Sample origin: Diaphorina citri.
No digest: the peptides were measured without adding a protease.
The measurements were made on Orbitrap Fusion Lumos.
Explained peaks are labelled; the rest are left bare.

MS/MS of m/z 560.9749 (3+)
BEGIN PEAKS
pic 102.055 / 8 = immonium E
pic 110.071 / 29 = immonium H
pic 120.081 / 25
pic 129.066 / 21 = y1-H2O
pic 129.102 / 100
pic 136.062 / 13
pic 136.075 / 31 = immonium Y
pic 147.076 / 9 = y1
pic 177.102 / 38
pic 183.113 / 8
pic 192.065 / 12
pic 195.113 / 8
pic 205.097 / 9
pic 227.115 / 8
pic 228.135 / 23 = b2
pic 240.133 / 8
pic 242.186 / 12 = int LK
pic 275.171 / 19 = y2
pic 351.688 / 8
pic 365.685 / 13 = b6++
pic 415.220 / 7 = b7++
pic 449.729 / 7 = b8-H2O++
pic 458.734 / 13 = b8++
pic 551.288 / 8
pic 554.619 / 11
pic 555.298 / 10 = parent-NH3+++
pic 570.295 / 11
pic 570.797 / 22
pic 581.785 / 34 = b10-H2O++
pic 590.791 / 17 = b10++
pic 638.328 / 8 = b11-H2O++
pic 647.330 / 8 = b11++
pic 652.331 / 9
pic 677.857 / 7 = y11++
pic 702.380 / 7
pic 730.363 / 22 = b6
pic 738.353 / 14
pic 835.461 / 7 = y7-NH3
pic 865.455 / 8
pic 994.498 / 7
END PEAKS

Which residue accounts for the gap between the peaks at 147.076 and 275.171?
The difference is 128.095, which corresponds to lysine (K), residue mass 128.095.

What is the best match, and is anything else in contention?
1. LNVHEHVSYTLLKE-[Amidated], 0.99

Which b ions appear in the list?
b2, b6, b7, b8, b10 and b11.

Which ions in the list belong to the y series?
y1, y2 and y11.

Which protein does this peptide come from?
Succinate--CoA ligase [ADP-forming] subunit beta, mitochondrial (LOC103507361, A0A1S3CXT8), residues 35 to 48.

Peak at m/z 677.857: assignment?
m/z 677.857 is due to y11++, that is, the last 11 residues (HEHVSYTLLKE), charge 2+.